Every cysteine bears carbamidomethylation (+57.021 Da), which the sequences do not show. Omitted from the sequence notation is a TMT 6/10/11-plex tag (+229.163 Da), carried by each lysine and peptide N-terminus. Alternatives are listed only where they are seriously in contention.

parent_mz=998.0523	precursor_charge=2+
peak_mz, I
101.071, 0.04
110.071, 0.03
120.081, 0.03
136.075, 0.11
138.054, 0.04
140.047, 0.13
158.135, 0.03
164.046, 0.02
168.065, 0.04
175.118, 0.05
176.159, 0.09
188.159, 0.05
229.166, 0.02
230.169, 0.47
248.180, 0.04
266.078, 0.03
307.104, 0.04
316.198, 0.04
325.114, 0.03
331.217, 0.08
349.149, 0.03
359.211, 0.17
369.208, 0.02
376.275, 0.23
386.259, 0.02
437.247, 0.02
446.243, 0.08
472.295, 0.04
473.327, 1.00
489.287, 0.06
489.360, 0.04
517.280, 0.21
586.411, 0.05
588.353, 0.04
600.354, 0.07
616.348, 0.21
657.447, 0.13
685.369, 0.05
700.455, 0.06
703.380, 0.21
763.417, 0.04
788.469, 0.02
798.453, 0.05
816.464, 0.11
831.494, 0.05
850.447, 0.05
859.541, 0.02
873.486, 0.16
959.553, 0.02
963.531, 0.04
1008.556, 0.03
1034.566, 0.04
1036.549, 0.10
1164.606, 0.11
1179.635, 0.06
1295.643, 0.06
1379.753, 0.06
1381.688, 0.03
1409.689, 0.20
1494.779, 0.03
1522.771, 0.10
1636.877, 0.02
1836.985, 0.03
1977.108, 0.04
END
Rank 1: ESAVSLGYQMNIPK (prob. 99%)
Modifications: only the fixed ones | Mass error: -0.6 ppm | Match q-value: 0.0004 | Source protein: Mitochondrial import receptor subunit TOM40 homolog (NEMVEDRAFT_v1g243212, A7S6J4) | Protein's organism: Nematostella vectensis | Neutral mass: 1994.090 Da | Order not fixed by the main ion series: none
Assignments: 101.07 Imm-Q | 136.08 Imm-Y | 230.17 intact tag | 331.22 a1+ | 349.15 int(GYQ) | 359.21 b1+ | 376.28 y1+ | 446.24 b2+ | 473.33 y2+ | 489.29 a3+ | 517.28 b3+ | 586.41 y3+ | 588.35 a4+ | 616.35 b4+ | 685.37 b5-H2O+ | 700.46 y4+ | 703.38 b5+ | 788.47 a6+ | 798.45 b6-H2O+ | 816.46 b6+ | 831.49 y5+ | 873.49 b7+ | 959.55 y6+ | 1008.56 a8+ | 1036.55 b8+ | 1164.61 b9+ | 1179.64 y8+ | 1295.64 b10+ | 1379.75 y10+ | 1381.69 a11+ | 1409.69 b11+ | 1494.78 a12+ | 1522.77 b12+ | 1636.88 y13+

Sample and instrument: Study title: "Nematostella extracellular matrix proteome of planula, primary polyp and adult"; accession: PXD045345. In terms of species, the sample is from Nematostella vectensis. The sample: material: decellularized mesoglea (extracellular matrix). enzyme=trypsin. Data were collected on Q Exactive.